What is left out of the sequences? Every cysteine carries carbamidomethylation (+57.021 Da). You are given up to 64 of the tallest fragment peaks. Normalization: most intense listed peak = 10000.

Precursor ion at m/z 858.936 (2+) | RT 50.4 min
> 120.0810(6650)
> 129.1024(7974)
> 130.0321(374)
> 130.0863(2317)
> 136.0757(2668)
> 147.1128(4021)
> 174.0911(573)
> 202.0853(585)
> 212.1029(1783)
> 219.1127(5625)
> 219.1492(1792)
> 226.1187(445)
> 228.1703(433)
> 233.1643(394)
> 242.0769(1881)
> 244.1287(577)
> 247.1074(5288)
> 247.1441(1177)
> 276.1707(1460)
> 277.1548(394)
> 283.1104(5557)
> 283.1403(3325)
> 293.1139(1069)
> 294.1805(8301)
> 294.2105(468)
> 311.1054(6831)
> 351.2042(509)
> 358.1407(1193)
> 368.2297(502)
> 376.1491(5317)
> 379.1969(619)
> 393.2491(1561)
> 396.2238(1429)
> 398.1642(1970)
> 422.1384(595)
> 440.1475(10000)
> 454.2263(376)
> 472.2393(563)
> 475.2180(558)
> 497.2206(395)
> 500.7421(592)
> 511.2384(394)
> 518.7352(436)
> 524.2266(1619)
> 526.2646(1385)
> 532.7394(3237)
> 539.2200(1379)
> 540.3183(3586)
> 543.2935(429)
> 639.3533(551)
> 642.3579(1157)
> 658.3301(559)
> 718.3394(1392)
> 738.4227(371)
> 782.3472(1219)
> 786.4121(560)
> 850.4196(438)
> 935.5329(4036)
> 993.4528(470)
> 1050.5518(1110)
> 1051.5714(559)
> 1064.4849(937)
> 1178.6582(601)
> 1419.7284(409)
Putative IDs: {"M[Oxidation]YEVKDPNAIFVFK": "99%"}
PTMs: oxidation on M1
Calculated monoisotopic mass: 1715.8593 Da
Explained intensity: 84%
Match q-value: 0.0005
Peak assignments:
147.1128  y1
294.1805  y2
393.2491  y3
540.3183  y4
935.5329  y8
1050.5518  y9
1178.6582  y10
311.1054  b2
440.1475  b3
539.2200  b4
782.3472  b6
497.2206  b8++
1064.4849  b9
532.7394  b9++
129.1024  y1-H2O
130.0863  y1-NH3
276.1707  y2-H2O
277.1548  y2-NH3
247.1074  b2-CH4SO
376.1491  b3-CH4SO
422.1384  b3-H2O
475.2180  b4-CH4SO
718.3394  b6-CH4SO
524.2266  b9-NH3++
283.1104  a2
850.4196  parent-NH3++
212.1029  int. PN
219.1492  int. FV-CO
228.1703  int. VK
244.1287  int. KD
247.1441  int. FV
283.1403  int. PNA
293.1139  int. YE
396.2238  int. PNAI
398.1642  int. DPNA
472.2393  int. EVKD
543.2935  int. PNAIF
642.3579  int. PNAIFV
120.0810  imm(F)
136.0757  imm(Y)

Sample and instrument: The sample is from Arabidopsis thaliana. The proteins had been digested by trypsin. Note that fragmentation was by HCD.